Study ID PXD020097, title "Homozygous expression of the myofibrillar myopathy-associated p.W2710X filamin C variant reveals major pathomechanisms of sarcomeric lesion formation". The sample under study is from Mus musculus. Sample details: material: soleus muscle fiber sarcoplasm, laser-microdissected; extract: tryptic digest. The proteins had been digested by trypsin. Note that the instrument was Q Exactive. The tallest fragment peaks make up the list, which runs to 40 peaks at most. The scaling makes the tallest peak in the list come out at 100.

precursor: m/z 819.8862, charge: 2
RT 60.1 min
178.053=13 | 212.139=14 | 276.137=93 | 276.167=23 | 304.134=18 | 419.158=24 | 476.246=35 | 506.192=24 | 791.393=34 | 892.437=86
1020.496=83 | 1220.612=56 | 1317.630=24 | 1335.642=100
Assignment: (cam)-M(ox)VDSLQTSLDAETR
Chance of being right: 0.70
Measured neutral mass: 1637.758 Da
Matched peaks: 276.137 a_2, 276.167 y_2, 304.134 b_2, 419.158 b_3, 476.246 y_4, 506.192 b_4, 791.393 y_7, 892.437 y_8, 1020.496 y_9, 1220.612 y_11, 1317.630 y_12-H2O, 1335.642 y_12